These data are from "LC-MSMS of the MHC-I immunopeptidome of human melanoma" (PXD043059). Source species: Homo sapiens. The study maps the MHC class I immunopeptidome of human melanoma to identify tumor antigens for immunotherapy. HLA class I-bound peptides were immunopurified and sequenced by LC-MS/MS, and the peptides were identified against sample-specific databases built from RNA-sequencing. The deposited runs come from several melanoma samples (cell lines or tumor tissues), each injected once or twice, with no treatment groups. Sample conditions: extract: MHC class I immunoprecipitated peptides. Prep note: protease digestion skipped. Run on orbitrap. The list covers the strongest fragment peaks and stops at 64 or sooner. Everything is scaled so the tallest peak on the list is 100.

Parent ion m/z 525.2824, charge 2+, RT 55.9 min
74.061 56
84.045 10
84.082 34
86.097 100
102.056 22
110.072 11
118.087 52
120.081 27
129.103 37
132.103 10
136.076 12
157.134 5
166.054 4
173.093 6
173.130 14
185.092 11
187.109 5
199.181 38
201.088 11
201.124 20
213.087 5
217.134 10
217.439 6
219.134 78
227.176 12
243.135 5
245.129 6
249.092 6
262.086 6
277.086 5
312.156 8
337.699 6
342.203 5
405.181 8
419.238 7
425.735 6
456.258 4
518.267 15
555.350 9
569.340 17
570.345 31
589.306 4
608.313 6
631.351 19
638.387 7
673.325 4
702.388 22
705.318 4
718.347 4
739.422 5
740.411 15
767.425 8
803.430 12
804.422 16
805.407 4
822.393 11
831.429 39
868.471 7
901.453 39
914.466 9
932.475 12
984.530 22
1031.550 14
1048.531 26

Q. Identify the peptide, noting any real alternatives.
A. M[+15.9949]EKLLAETV 0.99

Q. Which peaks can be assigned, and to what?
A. 74.06 [imm. T], 84.05 [imm. E-H2O], 84.08 [imm. K-NH3], 86.10 [imm. L/I], 102.06 [imm. E], 118.09 [y1], 201.12 [y2-H2O], 213.09 [b2-CH4SO], 219.13 [y2], 249.09 [a2], 277.09 [b2], 405.18 [b3], 518.27 [b4], 631.35 [b5], 638.39 [b6-CH4SO], 702.39 [b6], 803.43 [a7], 831.43 [b7], 914.47 [b8-H2O], 932.48 [b8]

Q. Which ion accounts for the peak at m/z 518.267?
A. The peak at m/z 518.267 belongs to b4, i.e. the first 4 residues (MEKL), charge 1+.